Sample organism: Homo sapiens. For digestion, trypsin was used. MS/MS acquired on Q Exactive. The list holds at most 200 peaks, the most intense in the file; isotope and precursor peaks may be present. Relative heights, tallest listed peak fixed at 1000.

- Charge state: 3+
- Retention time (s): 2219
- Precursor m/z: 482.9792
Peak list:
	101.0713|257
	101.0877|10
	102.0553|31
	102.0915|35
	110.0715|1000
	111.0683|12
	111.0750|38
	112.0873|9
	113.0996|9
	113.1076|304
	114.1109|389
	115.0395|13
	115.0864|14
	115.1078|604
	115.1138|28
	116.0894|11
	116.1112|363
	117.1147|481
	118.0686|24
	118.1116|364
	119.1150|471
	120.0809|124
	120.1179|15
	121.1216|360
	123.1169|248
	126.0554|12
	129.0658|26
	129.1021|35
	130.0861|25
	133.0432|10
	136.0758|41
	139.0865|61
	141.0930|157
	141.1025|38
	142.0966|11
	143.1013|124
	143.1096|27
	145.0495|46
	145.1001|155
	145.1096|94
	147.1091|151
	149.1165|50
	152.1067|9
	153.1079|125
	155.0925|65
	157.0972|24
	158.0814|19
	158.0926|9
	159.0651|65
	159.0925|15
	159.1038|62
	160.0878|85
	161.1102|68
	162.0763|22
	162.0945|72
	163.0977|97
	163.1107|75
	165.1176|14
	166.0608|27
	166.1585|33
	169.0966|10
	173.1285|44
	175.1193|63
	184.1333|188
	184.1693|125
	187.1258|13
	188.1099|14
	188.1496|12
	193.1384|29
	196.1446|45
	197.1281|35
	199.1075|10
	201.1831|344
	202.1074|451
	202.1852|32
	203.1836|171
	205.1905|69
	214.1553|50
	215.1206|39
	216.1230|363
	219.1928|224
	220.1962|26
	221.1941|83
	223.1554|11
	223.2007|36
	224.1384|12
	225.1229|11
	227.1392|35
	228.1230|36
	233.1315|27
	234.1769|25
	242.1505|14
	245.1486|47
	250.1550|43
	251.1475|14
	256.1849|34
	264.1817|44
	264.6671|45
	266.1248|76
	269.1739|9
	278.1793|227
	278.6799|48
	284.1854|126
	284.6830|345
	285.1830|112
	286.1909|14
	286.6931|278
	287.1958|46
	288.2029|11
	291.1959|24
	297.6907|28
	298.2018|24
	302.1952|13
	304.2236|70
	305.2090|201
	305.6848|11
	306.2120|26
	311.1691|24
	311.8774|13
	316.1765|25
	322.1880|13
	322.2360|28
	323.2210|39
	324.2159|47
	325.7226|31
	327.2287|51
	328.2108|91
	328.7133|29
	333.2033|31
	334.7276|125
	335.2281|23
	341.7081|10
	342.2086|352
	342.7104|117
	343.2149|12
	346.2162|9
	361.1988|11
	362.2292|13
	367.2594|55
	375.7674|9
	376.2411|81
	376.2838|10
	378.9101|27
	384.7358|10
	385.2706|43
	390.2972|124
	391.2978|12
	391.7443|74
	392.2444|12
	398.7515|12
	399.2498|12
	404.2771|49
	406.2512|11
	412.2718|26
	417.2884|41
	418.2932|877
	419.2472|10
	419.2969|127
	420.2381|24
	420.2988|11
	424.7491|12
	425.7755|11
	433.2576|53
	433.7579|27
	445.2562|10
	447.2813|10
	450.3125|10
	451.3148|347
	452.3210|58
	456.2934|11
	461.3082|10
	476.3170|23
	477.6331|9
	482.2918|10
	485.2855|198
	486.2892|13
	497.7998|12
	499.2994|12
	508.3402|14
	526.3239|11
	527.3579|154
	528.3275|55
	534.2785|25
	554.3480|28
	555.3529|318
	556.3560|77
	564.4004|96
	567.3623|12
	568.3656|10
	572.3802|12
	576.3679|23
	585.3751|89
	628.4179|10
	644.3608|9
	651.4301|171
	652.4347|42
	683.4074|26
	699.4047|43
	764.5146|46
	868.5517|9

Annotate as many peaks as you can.
y1 +K(+304.21) 451.31, y2 +L 564.40, y3 +S 651.43, y4 +L 764.51, b1 +(+304.21)-L 418.29, b2 +H 555.35, b2(2+) 278.18, b3 +Q 683.41, b3(2+) 342.21, b4(2+) +L 398.75, b2-H2O(2+) 269.17, b3-H2O(2+) 333.20, b5-H2O(2+) 433.26, a1 390.30, a2 527.36, imm Q 101.07, imm H 110.07, whole tag 305.21, reporter ion 113.11, reporter ion 114.11, reporter ion 115.11, reporter ion 115.11, reporter ion 116.11, reporter ion 117.11, reporter ion 118.11, reporter ion 119.12, reporter ion 120.12, reporter ion 121.12, imm H 13C 111.08, b2(2+) 13C 278.68, whole tag 13C 306.21, b3(2+) 13C 342.71, b3(2+) 13C2 343.21, a1 13C 391.30, b4(2+) 13C 399.25, b1 13C 419.30, b1 13C2 420.30, b5-H2O(2+) 13C 433.76, y1 13C 452.32, b2 13C 556.36, y3 13C 652.43

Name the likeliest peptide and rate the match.
(+304.21)-LHQLSLK(+304.21)
Confidence: 95%